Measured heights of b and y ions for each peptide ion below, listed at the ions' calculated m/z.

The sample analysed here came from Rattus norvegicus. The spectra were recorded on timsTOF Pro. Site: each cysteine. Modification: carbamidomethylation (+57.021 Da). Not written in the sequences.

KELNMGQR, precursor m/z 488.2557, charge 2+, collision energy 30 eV
Masse 258.145 Int. 49 [b(2)+], Masse 360.199 Int. 19 [y(3)+], Masse 371.229 Int. 29 [b(3)+],
Masse 485.272 Int. 51 [b(4)+], Masse 491.239 Int. 41 [y(4)+], Masse 605.282 Int. 52 [y(5)+],
Masse 718.366 Int. 100 [y(6)+], Masse 801.392 Int. 5 [b(7)+], Masse 847.409 Int. 30 [y(7)+]

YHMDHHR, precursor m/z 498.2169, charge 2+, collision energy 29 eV
Masse 301.130 Int. 77 [b(2)+], Masse 432.170 Int. 85 [b(3)+], Masse 449.237 Int. 56 [y(3)+],
Masse 547.197 Int. 80 [b(4)+], Masse 564.264 Int. 31 [y(4)+], Masse 684.256 Int. 49 [b(5)+],
Masse 695.304 Int. 100 [y(5)+], Masse 832.363 Int. 29 [y(6)+]

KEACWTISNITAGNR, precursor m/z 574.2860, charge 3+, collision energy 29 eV
Masse 346.183 Int. 74 [y(3)+], Masse 417.220 Int. 36 [y(4)+], Masse 518.268 Int. 47 [y(5)+],
Masse 631.352 Int. 100 [y(6)+], Masse 675.292 Int. 87 [b(5)+], Masse 745.395 Int. 26 [y(7)+],
Masse 776.340 Int. 30 [b(6)+], Masse 832.427 Int. 58 [y(8)+], Masse 889.424 Int. 15 [b(7)+],
Masse 976.456 Int. 35 [b(8)+], Masse 1090.499 Int. 27 [b(9)+]

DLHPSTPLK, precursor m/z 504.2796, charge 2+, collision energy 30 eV
Masse 357.250 Int. 66 [y(3)+], Masse 366.177 Int. 46 [b(3)+], Masse 458.297 Int. 15 [y(4)+],
Masse 545.329 Int. 28 [y(5)+], Masse 550.262 Int. 14 [b(5)+], Masse 642.382 Int. 100 [y(6)+],
Masse 651.310 Int. 23 [b(6)+], Masse 748.362 Int. 20 [b(7)+], Masse 779.441 Int. 50 [y(7)+],
Masse 861.446 Int. 18 [b(8)+], Masse 892.525 Int. 4 [y(8)+]

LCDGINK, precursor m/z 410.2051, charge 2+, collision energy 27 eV
Masse 261.156 Int. 32 [y(2)+], Masse 274.122 Int. 9 [b(2)+], Masse 374.240 Int. 23 [y(3)+],
Masse 389.149 Int. 5 [b(3)+], Masse 431.261 Int. 16 [y(4)+], Masse 446.170 Int. 10 [b(4)+],
Masse 546.288 Int. 64 [y(5)+], Masse 706.319 Int. 100 [y(6)+]

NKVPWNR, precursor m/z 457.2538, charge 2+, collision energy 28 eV
Masse 243.145 Int. 23 [b(2)+], Masse 289.162 Int. 16 [y(2)+], Masse 342.214 Int. 23 [b(3)+],
Masse 439.266 Int. 21 [b(4)+], Masse 475.241 Int. 3 [y(3)+], Masse 572.294 Int. 100 [y(4)+],
Masse 671.362 Int. 27 [y(5)+], Masse 739.389 Int. 8 [b(6)+], Masse 799.457 Int. 8 [y(6)+]

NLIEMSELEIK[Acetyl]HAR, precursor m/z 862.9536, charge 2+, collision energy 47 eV
Masse 228.134 Int. 26 [b(2)+], Masse 341.218 Int. 100 [b(3)+], Masse 383.215 Int. 45 [y(3)+],
Masse 470.261 Int. 60 [b(4)+], Masse 553.320 Int. 45 [y(4)+], Masse 601.301 Int. 39 [b(5)+],
Masse 666.405 Int. 68 [y(5)+], Masse 688.333 Int. 20 [b(6)+], Masse 795.447 Int. 68 [y(6)+],
Masse 817.376 Int. 17 [b(7)+], Masse 908.531 Int. 47 [y(7)+], Masse 930.460 Int. 27 [b(8)+],
Masse 1037.574 Int. 47 [y(8)+], Masse 1059.503 Int. 25 [b(9)+], Masse 1124.606 Int. 81 [y(9)+],
Masse 1255.646 Int. 52 [y(10)+], Masse 1384.689 Int. 30 [y(11)+], Masse 1497.773 Int. 5 [y(12)+]

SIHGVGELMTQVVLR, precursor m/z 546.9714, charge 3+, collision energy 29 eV
Masse 338.182 Int. 55 [b(3)+], Masse 387.271 Int. 51 [y(3)+], Masse 397.214 Int. 58 [b(8)++],
Masse 423.747 Int. 50 [y(7)++], Masse 486.340 Int. 100 [y(4)+], Masse 494.272 Int. 37 [b(5)+],
Masse 551.294 Int. 52 [b(6)+], Masse 577.287 Int. 31 [b(11)++], Masse 614.398 Int. 40 [y(5)+],
Masse 680.336 Int. 64 [b(7)+], Masse 715.446 Int. 60 [y(6)+], Masse 719.895 Int. 14 [y(13)++],
Masse 793.420 Int. 53 [b(8)+], Masse 846.487 Int. 20 [y(7)+], Masse 924.461 Int. 41 [b(9)+],
Masse 959.571 Int. 6 [y(8)+], Masse 1025.508 Int. 33 [b(10)+], Masse 1145.635 Int. 17 [y(10)+]

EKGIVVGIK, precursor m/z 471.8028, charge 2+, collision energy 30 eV
Masse 315.166 Int. 32 [b(3)+], Masse 317.218 Int. 38 [y(3)+], Masse 416.287 Int. 59 [y(4)+],
Masse 515.355 Int. 57 [y(5)+], Masse 527.319 Int. 62 [b(5)+], Masse 628.439 Int. 59 [y(6)+],
Masse 683.409 Int. 52 [b(7)+], Masse 685.461 Int. 100 [y(7)+]

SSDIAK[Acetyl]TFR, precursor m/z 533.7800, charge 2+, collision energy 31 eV
Masse 290.098 Int. 62 [b(3)+], Masse 322.187 Int. 45 [y(2)+], Masse 403.182 Int. 44 [b(4)+],
Masse 423.235 Int. 42 [y(3)+], Masse 474.219 Int. 48 [b(5)+], Masse 593.341 Int. 56 [y(4)+],
Masse 664.378 Int. 73 [y(5)+], Masse 777.462 Int. 100 [y(6)+], Masse 892.441 Int. 32 [b(8)+],
Masse 892.489 Int. 51 [y(7)+], Masse 979.521 Int. 6 [y(8)+]

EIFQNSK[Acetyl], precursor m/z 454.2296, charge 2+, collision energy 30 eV
Masse 276.155 Int. 35 [y(2)+], Masse 390.198 Int. 31 [y(3)+], Masse 390.202 Int. 50 [b(3)+],
Masse 518.257 Int. 18 [y(4)+], Masse 518.261 Int. 45 [b(4)+], Masse 632.304 Int. 39 [b(5)+],
Masse 665.325 Int. 100 [y(5)+], Masse 778.409 Int. 20 [y(6)+]